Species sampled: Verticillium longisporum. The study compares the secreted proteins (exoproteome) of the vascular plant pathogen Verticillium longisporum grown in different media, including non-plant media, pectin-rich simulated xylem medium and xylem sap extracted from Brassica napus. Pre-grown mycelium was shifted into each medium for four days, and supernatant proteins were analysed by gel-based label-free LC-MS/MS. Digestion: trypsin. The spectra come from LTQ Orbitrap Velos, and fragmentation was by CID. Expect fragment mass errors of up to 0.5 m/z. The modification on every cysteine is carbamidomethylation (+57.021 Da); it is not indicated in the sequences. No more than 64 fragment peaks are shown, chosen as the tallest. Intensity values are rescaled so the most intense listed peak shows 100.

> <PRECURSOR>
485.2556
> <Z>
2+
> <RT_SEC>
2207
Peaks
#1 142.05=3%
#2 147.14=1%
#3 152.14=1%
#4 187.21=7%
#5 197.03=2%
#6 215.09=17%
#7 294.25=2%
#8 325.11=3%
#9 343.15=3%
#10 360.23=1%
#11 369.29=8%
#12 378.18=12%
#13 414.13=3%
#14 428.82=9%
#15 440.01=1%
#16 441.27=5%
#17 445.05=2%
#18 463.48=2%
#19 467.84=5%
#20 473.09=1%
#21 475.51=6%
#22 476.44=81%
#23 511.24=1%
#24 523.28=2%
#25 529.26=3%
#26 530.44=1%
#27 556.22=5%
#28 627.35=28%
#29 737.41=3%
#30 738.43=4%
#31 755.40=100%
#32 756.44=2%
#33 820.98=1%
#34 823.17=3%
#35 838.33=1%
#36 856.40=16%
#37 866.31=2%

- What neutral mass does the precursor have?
  The value is 968.497 Da, the product of (m/z − 1.00728) and 2.

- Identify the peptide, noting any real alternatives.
  1. ITQADFFK - 99%

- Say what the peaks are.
  y1 147.14, a2 187.21, b2 215.09, y2 294.25, b3-H2O 325.11, b3 343.15, y6-H2O^2 369.29, y6^2 378.18, b4 414.13, y7^2 428.82, y3 441.27, precursor-H2O^2 476.44, b5-H2O 511.24, b5 529.26, b5 iso1 530.44, y4 556.22, y5 627.35, y6-H2O 737.41, y6-NH3 738.43, y6 755.40, y6 iso1 756.44, y7 856.40

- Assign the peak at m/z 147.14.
  m/z 147.14 is identified as y1, representing the last residue (K), charge 1+.

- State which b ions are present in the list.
  b2, b3, b4 and b5.

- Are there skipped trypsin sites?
  No, none.